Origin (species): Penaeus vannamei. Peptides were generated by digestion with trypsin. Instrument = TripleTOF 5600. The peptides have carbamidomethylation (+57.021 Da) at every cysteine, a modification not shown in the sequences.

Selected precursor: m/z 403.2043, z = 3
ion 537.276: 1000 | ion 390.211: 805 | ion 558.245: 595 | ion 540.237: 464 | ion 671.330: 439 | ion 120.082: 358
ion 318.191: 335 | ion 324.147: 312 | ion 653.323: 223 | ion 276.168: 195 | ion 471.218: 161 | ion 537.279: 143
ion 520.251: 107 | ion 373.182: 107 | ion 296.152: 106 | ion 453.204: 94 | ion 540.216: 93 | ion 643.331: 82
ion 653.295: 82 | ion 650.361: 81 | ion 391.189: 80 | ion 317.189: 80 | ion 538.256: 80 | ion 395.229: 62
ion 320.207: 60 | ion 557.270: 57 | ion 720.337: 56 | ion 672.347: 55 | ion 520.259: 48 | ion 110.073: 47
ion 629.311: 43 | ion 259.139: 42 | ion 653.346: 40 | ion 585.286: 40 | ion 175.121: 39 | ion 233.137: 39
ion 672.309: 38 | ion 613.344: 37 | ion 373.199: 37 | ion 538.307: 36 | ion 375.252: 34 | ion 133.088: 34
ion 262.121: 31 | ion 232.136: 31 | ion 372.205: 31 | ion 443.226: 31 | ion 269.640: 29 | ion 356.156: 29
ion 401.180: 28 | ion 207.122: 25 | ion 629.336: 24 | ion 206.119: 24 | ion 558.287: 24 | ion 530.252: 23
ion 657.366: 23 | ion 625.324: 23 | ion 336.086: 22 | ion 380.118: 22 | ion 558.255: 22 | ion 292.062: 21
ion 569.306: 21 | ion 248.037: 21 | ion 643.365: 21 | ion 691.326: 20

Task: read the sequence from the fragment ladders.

The precursor has m/z 403.2043 and charge 3+, which gives a neutral mass of 1206.591 Da.

y series (read from the C-terminus; start 19.018, water plus a proton):
y1 175.121: +156.103 = R
y2 276.168: +101.047 = T
y3 390.211: +114.043 = N
y4 537.279: +147.068 = F
y5 650.361: +113.082 = L/I
Mass difference, last y ion to MH+: 557.24 = a gap, not read here

Reading from the N-terminal end, the b series starts at a proton (1.007):
b2 324.147: +323.140 = a gap consistent with H + W
b3 471.218: +147.071 = F
b4 558.245: +87.027 = S
b5 671.330: +113.085 = L/I

Result: [323.140 Da]FSLFNTR, incomplete where a mass is shown. I and L are not distinguished.

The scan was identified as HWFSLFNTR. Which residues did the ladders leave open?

HW accounts for the 323.140 gap (calc. 323.138).
Calculated mass 1206.593 Da; observed 1206.591 Da.

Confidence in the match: secure, 99%
Labelled peaks:
110.073 imm(H)
120.082 imm(F)
175.121 y1
259.139 y2-NH3
262.121 int(FN)
276.168 y2
296.152 a2
324.147 b2
372.205 y3-H2O
373.182 y3-NH3
390.211 y3
443.226 a3
453.204 b3-H2O
471.218 b3
520.251 y4-NH3
530.252 a4
537.279 y4
540.237 b4-H2O
558.245 b4
650.361 y5
653.323 b5-H2O
671.330 b5